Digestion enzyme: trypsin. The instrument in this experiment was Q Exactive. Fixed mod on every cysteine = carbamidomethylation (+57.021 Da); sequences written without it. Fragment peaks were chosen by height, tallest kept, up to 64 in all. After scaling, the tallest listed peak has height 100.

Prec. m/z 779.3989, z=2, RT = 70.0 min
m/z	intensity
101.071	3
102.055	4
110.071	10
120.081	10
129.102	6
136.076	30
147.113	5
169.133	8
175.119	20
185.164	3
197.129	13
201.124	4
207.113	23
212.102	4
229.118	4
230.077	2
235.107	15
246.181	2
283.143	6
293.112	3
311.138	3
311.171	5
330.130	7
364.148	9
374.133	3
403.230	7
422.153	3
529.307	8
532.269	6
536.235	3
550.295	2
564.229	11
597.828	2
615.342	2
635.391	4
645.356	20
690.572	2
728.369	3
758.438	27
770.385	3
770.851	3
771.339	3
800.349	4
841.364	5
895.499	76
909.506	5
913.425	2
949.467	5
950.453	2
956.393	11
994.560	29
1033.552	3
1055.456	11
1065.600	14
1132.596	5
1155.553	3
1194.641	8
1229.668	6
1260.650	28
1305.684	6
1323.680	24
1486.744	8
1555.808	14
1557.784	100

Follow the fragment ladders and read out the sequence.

The precursor ion at m/z 779.3989 carries charge 2+, so its neutral mass is 1556.783 Da.

y ions read from the C-terminal end; the starting point is water plus a proton (19.018):
y1 175.119: +156.101 = R
y3 403.230: +228.111 = a gap that fits D + L/I, or E + V, or M + P (order open)
y4 532.269: +129.039 = E
y5 645.356: +113.087 = L/I
y6 758.438: +113.082 = L/I
y7 895.499: +137.061 = H
y8 994.560: +99.061 = V
y9 1065.600: +71.040 = A
y10 1194.641: +129.041 = E
y11 1323.680: +129.039 = E
y12 1486.744: +163.064 = Y
Mass difference, last y ion to MH+: 71.05 = A

The b-ion series, read from the N-terminus, with a start of 1.007 (one proton):
b2 235.107: +234.100 = a gap that fits A + Y, or F + S, or H + P (order open)
b3 364.148: +129.041 = E
b5 564.229: +200.081 = a gap that fits A + E (order open)
b7 800.349: +236.120 = a gap that fits H + V (order open)
b8 913.425: +113.076 = L/I
b10 1155.553: +242.128 = a gap that fits E + L/I, or K + N (order open)
Final b -> MH+ less water: 384.23 = a stretch of undetermined residues

Reading, N- to C-terminus: AYEEAVHLLE{228.111}R (unresolved stretches are given as masses). L stands for leucine or isoleucine, which have the same mass.

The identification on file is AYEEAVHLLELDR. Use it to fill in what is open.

228.111: LD, 228.111 by calculation
Peptide mass: 1556.783 Da (calculated).

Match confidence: 99%
Marked peaks: 102.055 is Imm-E, 110.071 is Imm-H, 136.076 is Imm-Y, 175.119 is y1, 201.124 is internal LD-CO, 207.113 is a2, 229.118 is internal LD, 235.107 is b2, 293.112 is internal YE, 330.130 is internal EEA, 364.148 is b3, 403.230 is y3, 422.153 is internal YEE, 532.269 is y4, 536.235 is a5, 564.229 is b5, 597.828 is y10++, 645.356 is y5, 758.438 is y6, 770.385 is prec-H2O++, 800.349 is b7, 895.499 is y7, 913.425 is b8, 994.560 is y8, 1065.600 is y9, 1155.553 is b10, 1194.641 is y10, 1305.684 is y11-H2O, 1323.680 is y11, 1486.744 is y12, 1557.784 is prec